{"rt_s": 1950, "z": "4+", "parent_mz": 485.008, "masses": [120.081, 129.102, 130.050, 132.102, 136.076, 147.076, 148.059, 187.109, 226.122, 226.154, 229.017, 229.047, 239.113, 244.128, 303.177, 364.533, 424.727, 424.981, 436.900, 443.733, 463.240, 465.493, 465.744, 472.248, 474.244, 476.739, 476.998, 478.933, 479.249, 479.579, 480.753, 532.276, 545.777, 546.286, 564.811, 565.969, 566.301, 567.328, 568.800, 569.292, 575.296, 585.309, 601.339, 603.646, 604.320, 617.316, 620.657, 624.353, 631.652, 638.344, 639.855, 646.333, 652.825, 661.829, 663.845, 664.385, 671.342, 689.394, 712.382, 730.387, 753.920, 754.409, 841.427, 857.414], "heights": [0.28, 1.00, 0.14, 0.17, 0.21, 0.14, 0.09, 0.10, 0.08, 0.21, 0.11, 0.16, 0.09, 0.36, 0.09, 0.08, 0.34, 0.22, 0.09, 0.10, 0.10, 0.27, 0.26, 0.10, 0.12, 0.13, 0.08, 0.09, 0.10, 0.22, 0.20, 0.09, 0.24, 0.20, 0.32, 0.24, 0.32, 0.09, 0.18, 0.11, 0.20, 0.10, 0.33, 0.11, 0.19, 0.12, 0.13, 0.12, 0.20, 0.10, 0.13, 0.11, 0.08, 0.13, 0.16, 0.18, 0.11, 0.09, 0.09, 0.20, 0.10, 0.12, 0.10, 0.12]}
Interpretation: KGNMEVARIHAENAIRQ (confident, 99%)
PTMs: none
Explained intensity: 19%
Bond coverage: 10 of 16
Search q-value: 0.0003
Species: Homo sapiens
Precursor neutral mass: 1936.003 Da
Order taken from the database: G2-M4, A7-R8, I9-H10, N13-I15
Assigned peaks: 130.05 = y1-NH3 | 147.08 = y1 | 303.18 = y2 | 443.73 = b8^2 | 480.75 = precursor-NH3^4 | 568.80 = b10^2 | 601.34 = y5 | 603.65 = y16^3 | 604.32 = b11^2 | 639.86 = y11^2 | 689.39 = y12^2 | 712.38 = y6-H2O | 730.39 = y6 | 753.92 = y13^2

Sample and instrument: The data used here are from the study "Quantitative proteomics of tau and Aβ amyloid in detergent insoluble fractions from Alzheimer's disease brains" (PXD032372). The sample analysed here came from Homo sapiens. Sarkosyl-insoluble pellets from frontal cortex of Alzheimer's disease brains were analysed by quantitative proteomics to measure amyloid-beta and tau peptides and their modifications. All runs are from AD brains; there is no control group. The sample: material: frontal cortex; clinical group: Alzheimer's disease. The proteins were cleaved with Lys-N. Spectra were acquired by HCD fragmentation; the instrument was Orbitrap Eclipse.